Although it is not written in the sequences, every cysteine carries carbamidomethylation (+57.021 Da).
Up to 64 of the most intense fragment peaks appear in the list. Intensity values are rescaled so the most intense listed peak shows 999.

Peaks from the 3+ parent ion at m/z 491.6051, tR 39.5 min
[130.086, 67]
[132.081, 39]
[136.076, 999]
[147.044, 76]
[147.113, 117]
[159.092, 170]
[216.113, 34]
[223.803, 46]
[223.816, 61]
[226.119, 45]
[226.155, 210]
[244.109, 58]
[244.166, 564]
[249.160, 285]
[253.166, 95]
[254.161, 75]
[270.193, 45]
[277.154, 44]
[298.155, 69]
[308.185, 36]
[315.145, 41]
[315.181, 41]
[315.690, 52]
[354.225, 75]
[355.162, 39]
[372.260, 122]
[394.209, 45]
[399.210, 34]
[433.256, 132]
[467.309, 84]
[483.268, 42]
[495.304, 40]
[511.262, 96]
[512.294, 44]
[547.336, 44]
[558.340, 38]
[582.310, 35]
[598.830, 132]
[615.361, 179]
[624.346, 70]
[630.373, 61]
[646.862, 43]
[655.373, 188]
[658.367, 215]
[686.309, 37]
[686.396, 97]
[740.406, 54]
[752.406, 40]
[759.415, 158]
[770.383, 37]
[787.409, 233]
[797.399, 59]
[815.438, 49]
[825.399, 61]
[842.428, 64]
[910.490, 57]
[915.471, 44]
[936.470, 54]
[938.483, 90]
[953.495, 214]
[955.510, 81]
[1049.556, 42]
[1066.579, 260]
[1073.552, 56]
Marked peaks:
  147.11 y1 +K
  244.17 y2 +P
  372.26 y3 +K
  558.34 y4 +W
  615.36 y5 +G
  308.19 y5^2
  686.40 y6 +A
  815.44 y7 +E
  598.83 y10^2 +RPQ
  655.37 y11^2 +L
  277.15 b2 +YL
  433.26 b3 +R
  658.37 b5 +PQ
  787.41 b6 +E
  394.21 b6^2
  915.47 b8 +AG
  130.09 y1-17
  226.16 y2-18
  646.86 y11-17^2
  512.29 b4-18
  770.38 b6-17
  249.16 a2
  630.37 a5
  759.42 a6
  216.11 int. GW-28
  226.12 int. PQ
  244.11 int. GW
  254.16 int. RP
  270.19 int. LR
  315.15 int. AGW
  315.18 int. WK
  355.16 int. PQE
  495.30 int. LRPQ
  511.26 int. RPQE
  136.08 imm(Y)
  159.09 imm(W)
Best hit: YLRPQEAGWKPK
How sure: 99%
Modified residues: none; Formula: C69H105N19O17; Calculated monoisotopic mass: 1471.7936 Da; Precursor error: -0.1 ppm; Explained intensity: 71%; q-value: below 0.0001; Source protein: Calnexin homolog (KK1_029285, A0A151S2C8); Residues: 121-132; Precursor neutral mass: 1471.793 Da; Order not fixed by the main ion series: P4-Q5

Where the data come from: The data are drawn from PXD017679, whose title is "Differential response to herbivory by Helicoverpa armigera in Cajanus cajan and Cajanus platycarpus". Sampled organism(s): Cajanus cajan. The sample: material: leaf. The proteins had been digested by trypsin. Spectrometer: Q Exactive HF.